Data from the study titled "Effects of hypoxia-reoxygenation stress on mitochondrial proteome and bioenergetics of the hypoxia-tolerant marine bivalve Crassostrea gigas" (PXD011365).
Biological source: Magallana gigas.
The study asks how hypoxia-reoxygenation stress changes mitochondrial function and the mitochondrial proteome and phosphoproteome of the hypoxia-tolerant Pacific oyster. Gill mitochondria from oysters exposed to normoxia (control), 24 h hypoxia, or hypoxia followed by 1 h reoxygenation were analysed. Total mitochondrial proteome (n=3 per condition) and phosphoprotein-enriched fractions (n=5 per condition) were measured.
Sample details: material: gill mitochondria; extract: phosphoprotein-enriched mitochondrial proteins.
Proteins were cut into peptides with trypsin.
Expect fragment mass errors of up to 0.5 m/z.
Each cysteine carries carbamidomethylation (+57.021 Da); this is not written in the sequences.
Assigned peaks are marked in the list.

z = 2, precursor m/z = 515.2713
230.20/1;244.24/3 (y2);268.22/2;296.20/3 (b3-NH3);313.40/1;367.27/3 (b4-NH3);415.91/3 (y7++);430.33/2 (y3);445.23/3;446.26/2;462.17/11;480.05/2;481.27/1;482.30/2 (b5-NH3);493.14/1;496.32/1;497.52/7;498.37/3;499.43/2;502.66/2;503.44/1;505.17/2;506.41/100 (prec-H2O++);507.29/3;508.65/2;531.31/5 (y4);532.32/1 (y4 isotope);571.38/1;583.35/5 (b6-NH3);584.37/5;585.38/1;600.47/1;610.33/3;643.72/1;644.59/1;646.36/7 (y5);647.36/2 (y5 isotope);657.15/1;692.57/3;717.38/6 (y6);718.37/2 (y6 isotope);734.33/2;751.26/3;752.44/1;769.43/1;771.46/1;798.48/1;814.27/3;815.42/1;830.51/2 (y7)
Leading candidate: QAIADTWPK
Match confidence: 99%
Not ruled out: none
PTMs: none
Matched intensity: 64%
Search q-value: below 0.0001
Stretches of unproven order: Q1-A2, P8-K9